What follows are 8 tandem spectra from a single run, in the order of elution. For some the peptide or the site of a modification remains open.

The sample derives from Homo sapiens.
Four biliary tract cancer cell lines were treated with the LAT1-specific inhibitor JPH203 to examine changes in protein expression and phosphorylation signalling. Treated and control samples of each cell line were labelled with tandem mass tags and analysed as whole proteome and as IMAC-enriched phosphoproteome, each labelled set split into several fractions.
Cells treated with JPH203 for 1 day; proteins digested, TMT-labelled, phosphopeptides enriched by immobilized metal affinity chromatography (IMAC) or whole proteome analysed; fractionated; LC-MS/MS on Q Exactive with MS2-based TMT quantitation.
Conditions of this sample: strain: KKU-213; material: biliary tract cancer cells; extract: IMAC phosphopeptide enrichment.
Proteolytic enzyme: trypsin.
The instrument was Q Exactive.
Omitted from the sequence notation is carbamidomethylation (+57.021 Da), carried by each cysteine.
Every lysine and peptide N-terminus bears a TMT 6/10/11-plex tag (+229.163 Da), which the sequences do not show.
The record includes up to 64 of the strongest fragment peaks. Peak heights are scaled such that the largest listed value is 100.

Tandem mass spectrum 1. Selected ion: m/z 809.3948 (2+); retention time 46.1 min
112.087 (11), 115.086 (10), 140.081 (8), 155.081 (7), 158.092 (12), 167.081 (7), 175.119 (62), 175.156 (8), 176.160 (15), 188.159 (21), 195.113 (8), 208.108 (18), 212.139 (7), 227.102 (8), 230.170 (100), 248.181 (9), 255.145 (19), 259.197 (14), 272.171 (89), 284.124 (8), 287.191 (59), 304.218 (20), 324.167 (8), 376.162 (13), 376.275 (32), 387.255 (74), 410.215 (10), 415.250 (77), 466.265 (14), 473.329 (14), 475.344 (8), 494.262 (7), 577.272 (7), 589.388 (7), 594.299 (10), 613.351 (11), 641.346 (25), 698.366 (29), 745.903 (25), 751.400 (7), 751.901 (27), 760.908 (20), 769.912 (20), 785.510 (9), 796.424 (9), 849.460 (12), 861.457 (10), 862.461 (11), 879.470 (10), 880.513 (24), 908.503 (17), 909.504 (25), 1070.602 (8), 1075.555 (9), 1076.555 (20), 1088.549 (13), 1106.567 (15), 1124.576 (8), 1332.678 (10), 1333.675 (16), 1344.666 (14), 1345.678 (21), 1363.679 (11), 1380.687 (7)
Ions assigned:
m/z 230.17: tag ion
m/z 272.17: y2
m/z 415.25: b2
m/z 387.26: a2
m/z 175.12: y1
m/z 287.19: b1
m/z 698.37: b5
m/z 641.35: b4
m/z 880.51: a7
m/z 255.15: y2-NH3
m/z 908.50: b7
m/z 259.20: a1
m/z 158.09: y1-NH3
m/z 613.35: a4
m/z 112.09: Imm-R-NH3
m/z 879.47: y9-H3PO4
m/z 1075.56: b9-NH3
m/z 227.10: internal PE
m/z 284.12: internal PEG
m/z 155.08: internal GP
m/z 494.26: internal PEGPL
Interpretation: GQPEGPLPSSS[+79.9663]PR - strong or GQPEGPLPS[+79.9663]SSPR - very weak or GQPEGPLPSS[+79.9663]SPR - very weak
The site of the modification is ambiguous.

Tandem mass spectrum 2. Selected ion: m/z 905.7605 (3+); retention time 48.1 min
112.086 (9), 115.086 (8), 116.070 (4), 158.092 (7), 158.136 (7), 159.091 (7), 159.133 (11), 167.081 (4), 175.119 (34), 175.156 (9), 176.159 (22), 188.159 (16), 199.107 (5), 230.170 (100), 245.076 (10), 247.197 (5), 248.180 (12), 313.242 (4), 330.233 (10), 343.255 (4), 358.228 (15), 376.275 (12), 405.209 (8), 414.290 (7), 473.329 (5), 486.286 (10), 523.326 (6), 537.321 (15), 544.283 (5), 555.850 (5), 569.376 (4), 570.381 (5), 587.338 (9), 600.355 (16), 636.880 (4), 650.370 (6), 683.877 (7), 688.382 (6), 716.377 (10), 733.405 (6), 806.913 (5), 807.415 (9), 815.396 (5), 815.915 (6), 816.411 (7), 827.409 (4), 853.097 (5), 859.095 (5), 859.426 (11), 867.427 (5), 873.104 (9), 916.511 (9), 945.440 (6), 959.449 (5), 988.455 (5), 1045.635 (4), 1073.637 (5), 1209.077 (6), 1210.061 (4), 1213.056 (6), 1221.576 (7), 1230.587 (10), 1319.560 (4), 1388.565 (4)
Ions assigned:
m/z 230.17: tag ion
m/z 175.12: y1
m/z 358.23: b1
m/z 537.32: b5²⁺
m/z 330.23: a1
m/z 716.38: b4
m/z 486.29: b2
m/z 112.09: Imm-R-NH3
m/z 587.34: b3
m/z 807.42: b10-H3PO4²⁺ M+1
m/z 873.10: parent-H3PO4³⁺
m/z 405.21: y3
m/z 159.09: Imm-W
m/z 158.09: y1-NH3
m/z 688.38: a4
m/z 650.37: b7²⁺
m/z 988.46: y7-NH3
m/z 806.91: b10-H3PO4²⁺
m/z 544.28: y4-NH3
m/z 1073.64: b5
m/z 1045.64: a5
Interpretation: QQTEKPES[+79.9663]EDEWERTER - very strong

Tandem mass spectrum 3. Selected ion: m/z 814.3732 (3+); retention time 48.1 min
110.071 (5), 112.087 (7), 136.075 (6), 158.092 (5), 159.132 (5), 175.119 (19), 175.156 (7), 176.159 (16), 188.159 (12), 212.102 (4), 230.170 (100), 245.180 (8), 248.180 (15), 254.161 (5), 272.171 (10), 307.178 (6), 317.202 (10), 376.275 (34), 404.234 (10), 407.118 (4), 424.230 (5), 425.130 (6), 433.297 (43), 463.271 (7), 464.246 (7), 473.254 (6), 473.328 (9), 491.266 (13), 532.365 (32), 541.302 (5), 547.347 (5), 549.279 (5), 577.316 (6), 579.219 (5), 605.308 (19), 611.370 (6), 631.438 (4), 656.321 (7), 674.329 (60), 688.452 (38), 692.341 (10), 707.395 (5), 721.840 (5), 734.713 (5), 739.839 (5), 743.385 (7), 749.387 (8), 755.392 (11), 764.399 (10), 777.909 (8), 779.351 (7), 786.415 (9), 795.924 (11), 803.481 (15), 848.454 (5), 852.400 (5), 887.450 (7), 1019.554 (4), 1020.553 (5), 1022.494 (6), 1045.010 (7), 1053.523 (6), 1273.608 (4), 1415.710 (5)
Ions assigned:
m/z 230.17: tag ion
m/z 674.33: b5-H3PO4
m/z 433.30: y2
m/z 688.45: y5
m/z 376.28: y1
m/z 532.37: y3
m/z 605.31: b4
m/z 803.48: y6
m/z 491.27: b3
m/z 317.20: b1
m/z 404.23: b2
m/z 786.42: y13-H3PO4²⁺
m/z 464.25: b7-H3PO4²⁺
m/z 112.09: Imm-R-NH3
m/z 463.27: a3
m/z 473.25: b3-H2O
m/z 577.32: a4
m/z 254.16: internal PR
m/z 1020.55: y8 M+1
m/z 1019.55: y8
m/z 631.44: y4
Interpretation: SSSNS[+79.9663]PRTS[+79.9663]ETDDGVVGK - weak or SSSNS[+79.9663]PRT[+79.9663]SETDDGVVGK - very weak
The site of the modification is ambiguous.

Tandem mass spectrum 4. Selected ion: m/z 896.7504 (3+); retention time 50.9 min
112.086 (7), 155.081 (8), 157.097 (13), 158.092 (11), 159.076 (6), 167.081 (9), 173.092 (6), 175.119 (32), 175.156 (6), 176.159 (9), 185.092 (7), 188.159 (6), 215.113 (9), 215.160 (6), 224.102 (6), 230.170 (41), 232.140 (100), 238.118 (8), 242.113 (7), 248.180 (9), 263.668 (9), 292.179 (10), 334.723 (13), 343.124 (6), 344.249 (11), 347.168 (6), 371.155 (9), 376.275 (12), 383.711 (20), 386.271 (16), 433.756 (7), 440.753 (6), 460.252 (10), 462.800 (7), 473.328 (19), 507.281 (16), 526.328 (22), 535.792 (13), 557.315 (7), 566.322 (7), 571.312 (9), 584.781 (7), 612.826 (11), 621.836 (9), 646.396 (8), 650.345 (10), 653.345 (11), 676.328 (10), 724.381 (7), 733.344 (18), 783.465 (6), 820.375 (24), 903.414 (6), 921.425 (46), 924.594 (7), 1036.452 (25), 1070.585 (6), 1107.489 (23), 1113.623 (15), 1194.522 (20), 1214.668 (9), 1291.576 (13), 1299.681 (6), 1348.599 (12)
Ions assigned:
m/z 232.14: y2
m/z 921.43: y9
m/z 230.17: tag ion
m/z 175.12: y1
m/z 1036.45: y10
m/z 820.38: y8
m/z 1107.49: y11
m/z 526.33: b3-H3PO4
m/z 1194.52: y12
m/z 733.34: y7
m/z 386.27: b1
m/z 507.28: b8-H3PO4²⁺
m/z 535.79: b9-H3PO4²⁺
m/z 157.10: internal PS-CO
m/z 1291.58: y13
m/z 1348.60: y14
m/z 158.09: y1-NH3
m/z 676.33: y6
m/z 292.18: b4-H3PO4²⁺
m/z 460.25: y4
m/z 650.35: b12-H3PO4²⁺
m/z 167.08: internal PS-H2O
m/z 371.16: internal PSAD
m/z 263.67: b3-H3PO4²⁺
m/z 621.84: b11-H3PO4²⁺
m/z 571.31: b10-H3PO4²⁺
m/z 215.11: y2-NH3
m/z 155.08: internal GP
m/z 112.09: Imm-R-NH3
m/z 185.09: internal PS
m/z 584.78: b9²⁺
m/z 242.11: internal GPS
m/z 1299.68: b12-H3PO4
m/z 159.08: internal TG
m/z 783.47: b6-H3PO4
m/z 903.41: y9-H2O
m/z 173.09: internal AT
m/z 224.10: internal GPS-H2O
m/z 1070.59: b9-H3PO4
m/z 347.17: y3
Interpretation: RAS[+79.9663]GLSTEGATGPSADTSGSELDGR - strong

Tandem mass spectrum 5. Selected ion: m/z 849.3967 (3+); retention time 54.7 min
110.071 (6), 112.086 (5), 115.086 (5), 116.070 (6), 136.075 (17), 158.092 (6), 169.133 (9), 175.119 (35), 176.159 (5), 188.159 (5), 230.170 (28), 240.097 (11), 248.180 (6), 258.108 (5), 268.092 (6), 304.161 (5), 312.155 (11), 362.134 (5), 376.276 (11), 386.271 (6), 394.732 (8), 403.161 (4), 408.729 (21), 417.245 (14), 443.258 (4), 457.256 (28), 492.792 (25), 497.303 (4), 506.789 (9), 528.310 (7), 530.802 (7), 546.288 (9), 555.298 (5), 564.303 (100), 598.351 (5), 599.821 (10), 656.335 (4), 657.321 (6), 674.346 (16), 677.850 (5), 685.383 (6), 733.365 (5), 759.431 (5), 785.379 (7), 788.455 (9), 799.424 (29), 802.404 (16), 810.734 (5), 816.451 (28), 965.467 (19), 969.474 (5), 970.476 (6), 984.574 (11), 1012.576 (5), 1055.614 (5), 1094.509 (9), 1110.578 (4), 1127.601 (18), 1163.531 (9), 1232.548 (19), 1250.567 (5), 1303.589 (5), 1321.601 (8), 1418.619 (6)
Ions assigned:
m/z 564.30: b9²⁺
m/z 175.12: y1
m/z 799.42: b6-NH3
m/z 457.26: b7²⁺
m/z 230.17: tag ion
m/z 816.45: b6
m/z 408.73: b6²⁺
m/z 965.47: y7
m/z 1127.60: b9
m/z 136.08: Imm-Y
m/z 674.35: y5
m/z 802.40: y6
m/z 417.25: y3
m/z 312.16: internal PVD
m/z 984.57: a8
m/z 240.10: internal QE-H2O
m/z 599.82: b10²⁺
m/z 1163.53: y9-H3PO4
m/z 546.29: y4
m/z 788.46: a6
m/z 506.79: b8²⁺
m/z 1094.51: y8
m/z 1321.60: y11-H3PO4
m/z 785.38: y6-NH3
m/z 657.32: y5-NH3
m/z 685.38: b4-NH3
m/z 158.09: y1-NH3
m/z 386.27: b1
m/z 304.16: y2
m/z 112.09: Imm-R-NH3
m/z 759.43: b5
m/z 598.35: b3-NH3
m/z 555.30: b9-H2O²⁺
m/z 258.11: internal QE
m/z 677.85: b12-H3PO4²⁺
m/z 1012.58: b8
m/z 1250.57: y10-H3PO4
m/z 1110.58: b9-NH3
m/z 497.30: b2-NH3
m/z 656.34: y5-H2O
Interpretation: RQTSGGPVDASS[+79.9663]EYQQELER - strong or RQTSGGPVDAS[+79.9663]SEYQQELER - very weak
The site of the modification is ambiguous.

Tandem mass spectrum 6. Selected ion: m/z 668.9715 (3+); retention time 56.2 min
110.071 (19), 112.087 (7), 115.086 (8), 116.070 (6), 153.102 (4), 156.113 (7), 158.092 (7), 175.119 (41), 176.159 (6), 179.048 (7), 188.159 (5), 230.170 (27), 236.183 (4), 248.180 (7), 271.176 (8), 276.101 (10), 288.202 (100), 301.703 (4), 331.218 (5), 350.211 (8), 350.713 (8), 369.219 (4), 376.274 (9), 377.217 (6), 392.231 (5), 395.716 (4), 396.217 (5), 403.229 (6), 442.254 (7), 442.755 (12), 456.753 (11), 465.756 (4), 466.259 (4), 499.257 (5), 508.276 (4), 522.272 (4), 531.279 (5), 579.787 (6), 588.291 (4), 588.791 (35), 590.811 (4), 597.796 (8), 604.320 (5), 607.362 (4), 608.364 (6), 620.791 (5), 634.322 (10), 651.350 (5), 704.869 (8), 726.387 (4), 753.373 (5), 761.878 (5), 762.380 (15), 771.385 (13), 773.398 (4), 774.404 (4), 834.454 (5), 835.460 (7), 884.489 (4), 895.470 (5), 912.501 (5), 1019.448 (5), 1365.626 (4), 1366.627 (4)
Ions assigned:
m/z 288.20: y2
m/z 175.12: y1
m/z 230.17: tag ion
m/z 110.07: Imm-H
m/z 634.32: b4
m/z 271.18: y2-NH3
m/z 158.09: y1-NH3
m/z 112.09: Imm-R-NH3
m/z 403.23: y3
m/z 331.22: b1
m/z 395.72: b5²⁺
m/z 773.40: b5-NH3
Interpretation: TSTDRHS[+79.9663]LS[+79.9663]LDDIR - strong

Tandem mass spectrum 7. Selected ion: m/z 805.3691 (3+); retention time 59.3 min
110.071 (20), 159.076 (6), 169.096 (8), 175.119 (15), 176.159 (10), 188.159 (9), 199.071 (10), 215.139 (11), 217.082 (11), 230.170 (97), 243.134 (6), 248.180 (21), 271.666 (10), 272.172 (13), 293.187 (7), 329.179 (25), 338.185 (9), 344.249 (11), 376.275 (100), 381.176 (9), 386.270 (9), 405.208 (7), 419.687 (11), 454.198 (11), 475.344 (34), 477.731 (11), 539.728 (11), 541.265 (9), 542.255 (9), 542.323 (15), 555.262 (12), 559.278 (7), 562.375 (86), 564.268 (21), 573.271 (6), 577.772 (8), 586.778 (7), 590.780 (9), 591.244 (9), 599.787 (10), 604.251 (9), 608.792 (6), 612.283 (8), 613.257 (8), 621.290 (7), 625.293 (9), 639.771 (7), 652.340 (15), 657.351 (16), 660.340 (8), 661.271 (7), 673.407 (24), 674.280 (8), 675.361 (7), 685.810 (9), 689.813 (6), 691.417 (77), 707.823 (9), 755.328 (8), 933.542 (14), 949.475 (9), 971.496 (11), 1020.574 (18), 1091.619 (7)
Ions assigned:
m/z 376.28: y1
m/z 230.17: tag ion
m/z 562.38: y3
m/z 691.42: y4
m/z 475.34: y2
m/z 329.18: b4-H3PO4²⁺
m/z 673.41: y4-H2O
m/z 1020.57: y7
m/z 657.35: b4-H3PO4
m/z 542.32: b3-H3PO4
m/z 933.54: y6
m/z 215.14: internal EI-CO
m/z 217.08: internal SE
m/z 419.69: b5-H3PO4²⁺
m/z 199.07: internal SE-H2O
m/z 271.67: b3-H3PO4²⁺
m/z 386.27: b1
m/z 755.33: b4
m/z 613.26: b9-H3PO4²⁺
m/z 1091.62: y8
m/z 159.08: internal AS
m/z 243.13: internal EI
Interpretation: RSS[+79.9663]DT[+79.9663]SGNEASEIESVK - weak or RS[+79.9663]SDT[+79.9663]SGNEASEIESVK - very weak or RSS[+79.9663]DTS[+79.9663]GNEASEIESVK - very weak or RS[+79.9663]SDTS[+79.9663]GNEASEIESVK - very weak
The site of the modification is ambiguous.

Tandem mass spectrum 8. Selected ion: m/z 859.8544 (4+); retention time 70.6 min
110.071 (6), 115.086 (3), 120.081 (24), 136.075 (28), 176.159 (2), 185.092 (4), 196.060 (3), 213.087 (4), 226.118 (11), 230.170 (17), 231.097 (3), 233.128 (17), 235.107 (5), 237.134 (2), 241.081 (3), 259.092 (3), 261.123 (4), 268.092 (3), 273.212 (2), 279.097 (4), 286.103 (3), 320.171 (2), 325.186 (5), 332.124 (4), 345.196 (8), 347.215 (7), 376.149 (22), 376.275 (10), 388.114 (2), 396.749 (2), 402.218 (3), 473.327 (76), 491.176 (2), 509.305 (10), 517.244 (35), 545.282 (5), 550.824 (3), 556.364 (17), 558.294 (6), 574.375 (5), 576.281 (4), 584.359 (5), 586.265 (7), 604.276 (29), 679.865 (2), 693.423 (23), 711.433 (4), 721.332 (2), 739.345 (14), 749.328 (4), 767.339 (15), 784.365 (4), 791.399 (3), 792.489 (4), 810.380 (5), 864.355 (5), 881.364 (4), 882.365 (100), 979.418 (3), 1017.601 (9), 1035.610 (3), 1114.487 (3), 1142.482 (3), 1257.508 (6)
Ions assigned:
m/z 882.37: b6
m/z 473.33: y2
m/z 517.24: b3
m/z 604.28: b4
m/z 136.08: Imm-Y
m/z 120.08: Imm-F
m/z 693.42: y4-H3PO4
m/z 376.15: internal YDP
m/z 233.13: internal PY-CO
m/z 556.36: y3-H3PO4
m/z 230.17: tag ion
m/z 767.34: b5
m/z 739.35: a5
m/z 226.12: internal PQ
m/z 509.31: y7-H3PO4²⁺
m/z 376.28: y1
m/z 1017.60: y7-H3PO4
m/z 345.20: b1
m/z 347.22: y4-H3PO4²⁺
m/z 586.27: b4-H2O
m/z 110.07: Imm-H
m/z 1257.51: b9
m/z 558.29: y7²⁺
m/z 864.36: b6-H2O
m/z 325.19: internal PQV
m/z 576.28: a4
m/z 185.09: internal DP-CO
m/z 213.09: internal DP
m/z 261.12: internal PY
m/z 279.10: internal YD
m/z 792.49: y5-H3PO4
m/z 749.33: b5-H2O
m/z 402.22: b2
m/z 1142.48: b8
m/z 241.08: internal EE-H2O
m/z 1114.49: a8
m/z 259.09: internal EE
m/z 979.42: b7
m/z 791.40: y4
m/z 231.10: internal TE
m/z 396.75: y5-H3PO4²⁺
m/z 491.18: internal DPYD
m/z 237.13: internal VH
Interpretation: DGDSYDPYDFS[+79.9663]DTEEEM[+15.9949]PQVHT[+79.9663]PK - weak or DGDSYDPYDFSDT[+79.9663]EEEM[+15.9949]PQVHT[+79.9663]PK - weak
The site of the modification is ambiguous.